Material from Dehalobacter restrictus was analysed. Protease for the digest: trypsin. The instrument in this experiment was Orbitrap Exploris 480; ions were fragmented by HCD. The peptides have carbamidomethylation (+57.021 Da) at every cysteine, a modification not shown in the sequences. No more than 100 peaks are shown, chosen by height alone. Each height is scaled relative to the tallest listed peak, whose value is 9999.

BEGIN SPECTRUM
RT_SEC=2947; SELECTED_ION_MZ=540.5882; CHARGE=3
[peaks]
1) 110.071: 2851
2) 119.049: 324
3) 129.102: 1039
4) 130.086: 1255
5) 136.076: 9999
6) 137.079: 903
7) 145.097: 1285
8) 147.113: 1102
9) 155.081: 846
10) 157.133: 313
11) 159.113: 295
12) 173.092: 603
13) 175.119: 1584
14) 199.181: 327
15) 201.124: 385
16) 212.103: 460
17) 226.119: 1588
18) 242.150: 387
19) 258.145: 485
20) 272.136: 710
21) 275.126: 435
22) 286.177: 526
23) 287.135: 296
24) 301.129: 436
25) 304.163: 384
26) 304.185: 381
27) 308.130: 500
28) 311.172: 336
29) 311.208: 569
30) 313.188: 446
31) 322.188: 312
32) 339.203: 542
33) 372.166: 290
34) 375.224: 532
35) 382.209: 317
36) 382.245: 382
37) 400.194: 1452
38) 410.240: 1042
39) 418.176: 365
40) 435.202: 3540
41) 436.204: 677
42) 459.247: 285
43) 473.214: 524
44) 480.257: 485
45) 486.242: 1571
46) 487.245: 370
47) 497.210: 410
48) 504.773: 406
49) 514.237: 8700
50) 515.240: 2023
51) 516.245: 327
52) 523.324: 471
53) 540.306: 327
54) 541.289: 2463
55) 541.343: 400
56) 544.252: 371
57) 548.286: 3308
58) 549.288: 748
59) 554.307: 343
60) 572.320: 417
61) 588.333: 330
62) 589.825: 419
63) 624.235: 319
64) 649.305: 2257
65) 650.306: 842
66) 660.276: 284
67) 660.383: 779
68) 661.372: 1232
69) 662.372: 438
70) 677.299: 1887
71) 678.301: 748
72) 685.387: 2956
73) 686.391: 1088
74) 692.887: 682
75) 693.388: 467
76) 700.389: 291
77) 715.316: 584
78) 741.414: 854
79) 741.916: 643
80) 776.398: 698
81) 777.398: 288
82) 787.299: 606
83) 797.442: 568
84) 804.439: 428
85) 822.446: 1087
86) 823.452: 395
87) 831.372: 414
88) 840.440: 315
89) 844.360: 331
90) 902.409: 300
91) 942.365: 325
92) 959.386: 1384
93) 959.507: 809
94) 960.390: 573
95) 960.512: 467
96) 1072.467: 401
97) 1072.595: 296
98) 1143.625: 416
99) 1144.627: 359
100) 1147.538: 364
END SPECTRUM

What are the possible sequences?
TAYHAGNEDLIMER
ID confidence: 99%

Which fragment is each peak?
110.07 H immonium, 136.08 Y immonium, 137.08 Y immonium 13C, 145.10 a2, 155.08 b2-18, 173.09 b2, 175.12 y1, 287.14 y2-17, 304.16 y2, 372.17 int AYH, 418.18 y3-17, 435.20 y3, 436.20 y3 13C, 473.21 b4, 544.25 b5, 548.29 y4, 549.29 y4 13C, 661.37 y5, 662.37 y5 13C, 715.32 b7, 776.40 y6, 777.40 y6 13C, 844.36 b8, 942.37 b9-17, 959.39 b9, 960.39 b9 13C, 1072.47 b10, 1147.54 y10

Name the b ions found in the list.
b2, b4, b5, b7, b8, b9 and b10.

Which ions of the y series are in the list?
y1, y2, y3, y4, y5, y6 and y10.

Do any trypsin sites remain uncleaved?
None present.